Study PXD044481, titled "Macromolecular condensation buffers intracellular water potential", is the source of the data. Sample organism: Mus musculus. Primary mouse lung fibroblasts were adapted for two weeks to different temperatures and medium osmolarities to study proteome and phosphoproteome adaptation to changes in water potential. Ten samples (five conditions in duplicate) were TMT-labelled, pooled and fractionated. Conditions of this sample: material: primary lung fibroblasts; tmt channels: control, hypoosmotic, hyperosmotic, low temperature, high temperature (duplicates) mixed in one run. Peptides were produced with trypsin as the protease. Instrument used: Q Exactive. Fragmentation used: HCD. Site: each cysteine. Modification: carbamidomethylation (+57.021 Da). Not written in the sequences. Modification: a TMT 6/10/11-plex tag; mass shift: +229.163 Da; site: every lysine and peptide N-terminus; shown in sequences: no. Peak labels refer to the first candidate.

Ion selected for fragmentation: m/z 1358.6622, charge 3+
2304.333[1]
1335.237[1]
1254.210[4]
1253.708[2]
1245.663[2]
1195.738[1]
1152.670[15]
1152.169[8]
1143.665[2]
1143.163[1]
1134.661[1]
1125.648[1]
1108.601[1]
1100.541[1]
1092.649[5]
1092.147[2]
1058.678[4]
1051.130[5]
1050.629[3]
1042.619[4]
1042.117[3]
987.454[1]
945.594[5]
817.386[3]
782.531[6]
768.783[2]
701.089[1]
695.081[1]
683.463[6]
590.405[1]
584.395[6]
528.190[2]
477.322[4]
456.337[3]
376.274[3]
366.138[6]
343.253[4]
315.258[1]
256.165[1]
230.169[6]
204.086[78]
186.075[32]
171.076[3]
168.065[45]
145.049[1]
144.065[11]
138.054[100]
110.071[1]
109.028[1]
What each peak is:
mz,ion
376.274,y1 +K
477.322,y2 +T
590.405,y3 +I
343.253,b1 +L
456.337,b2 +L
584.395,b3 +Q
683.463,b4 +V
782.531,b5 +V
945.594,b6 +Y
1058.678,b7 +L
1195.738,b8 +H
315.258,a1
138.054,oxonium HexNAc fragment
144.065,oxonium HexNAc fragment
168.065,oxonium HexNAc-2H2O
186.075,oxonium HexNAc-H2O
204.086,oxonium HexNAc
366.138,oxonium HexHexNAc
528.190,oxonium Hex2HexNAc
1050.629,Y0++
1152.169,Y1++
1253.708,Y2++
110.071,imm. H
230.169,intact tag
1051.130,Y0++ iso1
1152.670,Y1++ iso1
1254.210,Y2++ iso1
Top hit: LLQVVYLHSNNITK, glycosylated (about 1972 Da of glycan, composition uncertain), taking the precursor as the M+2 isotope peak [fairly high]
Measured neutral mass: 4072.965 Da